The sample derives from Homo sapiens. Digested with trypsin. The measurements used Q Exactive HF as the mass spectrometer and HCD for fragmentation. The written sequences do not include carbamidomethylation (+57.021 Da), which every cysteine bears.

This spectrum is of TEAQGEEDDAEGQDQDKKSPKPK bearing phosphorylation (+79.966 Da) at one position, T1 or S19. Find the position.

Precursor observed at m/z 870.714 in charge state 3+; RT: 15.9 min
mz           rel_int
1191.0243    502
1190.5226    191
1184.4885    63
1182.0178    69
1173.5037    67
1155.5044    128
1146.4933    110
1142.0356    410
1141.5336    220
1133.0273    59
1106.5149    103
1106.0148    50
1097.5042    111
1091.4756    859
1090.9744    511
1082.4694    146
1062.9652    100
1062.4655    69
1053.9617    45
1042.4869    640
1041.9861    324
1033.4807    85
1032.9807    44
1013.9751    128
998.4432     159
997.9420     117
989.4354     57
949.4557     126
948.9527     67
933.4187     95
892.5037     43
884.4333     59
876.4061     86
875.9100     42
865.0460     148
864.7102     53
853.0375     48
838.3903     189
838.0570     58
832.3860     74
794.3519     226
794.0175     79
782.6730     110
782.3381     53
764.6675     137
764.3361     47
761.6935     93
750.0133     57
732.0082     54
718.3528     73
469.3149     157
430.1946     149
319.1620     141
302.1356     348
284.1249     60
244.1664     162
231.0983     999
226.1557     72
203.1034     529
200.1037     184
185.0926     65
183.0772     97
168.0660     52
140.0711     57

The modification is located at S19, i.e. TEAQGEEDDAEGQDQDKKS[+79.9663]PKPK. Looking at b(2) at 231.0983, b(3) at 302.1356 and y(19)^2 at 1090.9744, the match is with S19, not with T1.

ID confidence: 0.99
Identified fragments: 200.1037: AQ internal; 203.1034: a(2); 226.1557: y(2)-H2O; 231.0983: b(2); 244.1664: y(2); 284.1249: b(3)-H2O; 302.1356: b(3); 430.1946: b(4); 469.3149: y(4); 718.3528: y(12)^2; 794.0175: y(21)^3; 838.0570: precursor-H3PO4^3; 864.7102: precursor-H2O^3; 865.0460: precursor-NH3^3; 875.9100: y(15)^2; 876.4061: y(15)^2 13C; 884.4333: y(16)-H3PO4^2; 892.5037: y(7); 933.4187: y(16)^2; 948.9527: y(17)-H3PO4^2; 949.4557: y(17)-H3PO4^2 13C; 989.4354: y(17)-NH3^2; 997.9420: y(17)^2; 998.4432: y(17)^2 13C; 1041.9861: y(19)-H3PO4^2; 1042.4869: y(19)-H3PO4^2 13C; 1062.4655: y(18)^2; 1062.9652: y(18)^2 13C; 1082.4694: y(19)-NH3^2; 1090.9744: y(19)^2; 1091.4756: y(19)^2 13C; 1106.0148: y(20)-H3PO4^2; 1106.5149: y(20)-H3PO4^2 13C; 1141.5336: y(21)-H3PO4^2; 1142.0356: y(21)-H3PO4^2 13C; 1146.4933: y(20)-NH3^2; 1182.0178: y(21)-NH3^2; 1190.5226: y(21)^2; 1191.0243: y(21)^2 13C